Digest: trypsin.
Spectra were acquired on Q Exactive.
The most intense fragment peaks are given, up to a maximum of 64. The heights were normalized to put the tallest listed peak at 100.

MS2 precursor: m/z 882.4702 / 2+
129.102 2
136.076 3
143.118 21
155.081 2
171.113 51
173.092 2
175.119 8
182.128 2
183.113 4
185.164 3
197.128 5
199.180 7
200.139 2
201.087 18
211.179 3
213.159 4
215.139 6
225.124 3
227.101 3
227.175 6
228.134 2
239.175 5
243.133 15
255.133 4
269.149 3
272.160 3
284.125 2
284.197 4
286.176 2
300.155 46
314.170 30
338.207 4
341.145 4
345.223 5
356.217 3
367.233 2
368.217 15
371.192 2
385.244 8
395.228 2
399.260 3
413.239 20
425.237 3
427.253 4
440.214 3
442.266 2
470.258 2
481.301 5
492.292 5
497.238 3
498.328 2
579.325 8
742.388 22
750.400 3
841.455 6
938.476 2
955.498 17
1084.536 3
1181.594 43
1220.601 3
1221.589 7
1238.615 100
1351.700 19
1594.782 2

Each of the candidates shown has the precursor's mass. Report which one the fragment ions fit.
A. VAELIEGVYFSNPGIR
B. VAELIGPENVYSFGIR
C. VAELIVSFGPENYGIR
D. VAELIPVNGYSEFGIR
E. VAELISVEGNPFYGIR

VAELIGPENVYSFGIR, listed as B. Tally of matched b and y ions: 7 for A, 14 for B, 7 for C, 8 for D and 8 for E.

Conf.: 99%
Fragment assignments: y1 (175.119), y3 (345.223), y4 (492.292), y5 (579.325), y6 (742.388), y7 (841.455), y8 (955.498), y9 (1084.536), y10 (1181.594), y11 (1238.615), y12 (1351.700), b2 (171.113), b3 (300.155), b4 (413.239), y8-17 (938.476), y11-18 (1220.601), y11-17 (1221.589), b4-18 (395.228), a2 (143.118), a3 (272.160), a4 (385.244), int GP (155.081), int AE-28 (173.092), int LI-28 (199.180), int AE (201.087), int EL-28 (215.139), int EL-18 (225.124), int PE (227.101), int LI (227.175), int EL (243.133), int GPE (284.125), int LIG (284.197), int AEL (314.170), int ELI-18 (338.207), int PEN (341.145), int ELI (356.217), int AELI (427.253), int PENV (440.214), int VYSF (497.238), Imm-Y (136.076)